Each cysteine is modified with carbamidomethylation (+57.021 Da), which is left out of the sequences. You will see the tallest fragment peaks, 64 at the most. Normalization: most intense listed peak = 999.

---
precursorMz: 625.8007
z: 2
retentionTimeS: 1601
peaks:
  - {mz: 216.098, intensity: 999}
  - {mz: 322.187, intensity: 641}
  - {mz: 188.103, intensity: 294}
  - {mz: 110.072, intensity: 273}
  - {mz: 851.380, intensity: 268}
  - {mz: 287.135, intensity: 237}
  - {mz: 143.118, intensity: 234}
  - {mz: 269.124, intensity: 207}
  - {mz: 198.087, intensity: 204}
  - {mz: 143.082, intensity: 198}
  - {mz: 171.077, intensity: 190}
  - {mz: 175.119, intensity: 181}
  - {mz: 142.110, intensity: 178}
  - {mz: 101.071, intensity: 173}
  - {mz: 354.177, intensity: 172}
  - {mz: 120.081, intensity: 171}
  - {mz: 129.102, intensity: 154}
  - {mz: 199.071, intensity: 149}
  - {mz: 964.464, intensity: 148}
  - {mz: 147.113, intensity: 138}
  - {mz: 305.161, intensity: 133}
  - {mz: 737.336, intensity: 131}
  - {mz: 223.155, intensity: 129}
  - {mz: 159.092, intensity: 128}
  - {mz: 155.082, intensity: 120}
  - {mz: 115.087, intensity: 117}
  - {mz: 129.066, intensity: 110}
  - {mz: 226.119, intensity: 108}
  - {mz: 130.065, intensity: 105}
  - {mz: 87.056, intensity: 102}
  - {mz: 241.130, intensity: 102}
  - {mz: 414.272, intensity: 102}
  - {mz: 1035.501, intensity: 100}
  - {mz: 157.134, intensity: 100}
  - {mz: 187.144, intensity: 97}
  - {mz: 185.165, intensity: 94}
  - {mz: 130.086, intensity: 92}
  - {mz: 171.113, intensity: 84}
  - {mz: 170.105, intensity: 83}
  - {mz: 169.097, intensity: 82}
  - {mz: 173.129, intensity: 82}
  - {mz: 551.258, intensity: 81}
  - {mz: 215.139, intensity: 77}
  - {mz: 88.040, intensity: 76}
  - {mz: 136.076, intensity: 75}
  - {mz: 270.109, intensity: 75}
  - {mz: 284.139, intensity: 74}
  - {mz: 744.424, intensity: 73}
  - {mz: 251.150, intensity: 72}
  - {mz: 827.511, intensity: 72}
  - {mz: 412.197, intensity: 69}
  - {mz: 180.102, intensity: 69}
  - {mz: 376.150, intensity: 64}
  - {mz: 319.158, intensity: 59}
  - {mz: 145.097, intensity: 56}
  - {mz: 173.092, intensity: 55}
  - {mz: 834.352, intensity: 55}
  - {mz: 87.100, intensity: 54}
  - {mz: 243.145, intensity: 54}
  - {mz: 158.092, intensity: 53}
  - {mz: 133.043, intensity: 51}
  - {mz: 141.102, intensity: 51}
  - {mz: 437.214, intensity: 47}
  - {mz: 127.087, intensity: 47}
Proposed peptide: NTAINWNDFR (0.99)
Modified residues: none
Molecular formula: C55H79N17O17
Mass error: +2.3 ppm
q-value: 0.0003
Neutral mass: 1249.587 Da
Residues the ladder does not order: N1-T2
Interpreted peaks: 87.056 (a1); 88.040 (imm D); 120.081 (imm F); 145.097 (internal TA-CO); 155.082 (internal TA-H2O); 158.092 (y1-NH3); 159.092 (imm W); 173.092 (internal TA); 175.119 (y1); 188.103 (a2); 198.087 (b2-H2O); 199.071 (b2-NH3); 216.098 (b2); 269.124 (b3-H2O); 270.109 (b3-NH3); 287.135 (b3); 305.161 (y2-NH3); 322.187 (y2); 437.214 (y3); 551.258 (y4); 737.336 (y5); 834.352 (y6-NH3); 851.380 (y6); 964.464 (y7); 1035.501 (y8)

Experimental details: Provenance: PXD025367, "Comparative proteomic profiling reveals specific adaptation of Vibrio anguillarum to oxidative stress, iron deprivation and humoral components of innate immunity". The specimen is from Vibrio anguillarum. Protein cleavage by trypsin. Fragmentation: HCD; instrument: Q Exactive.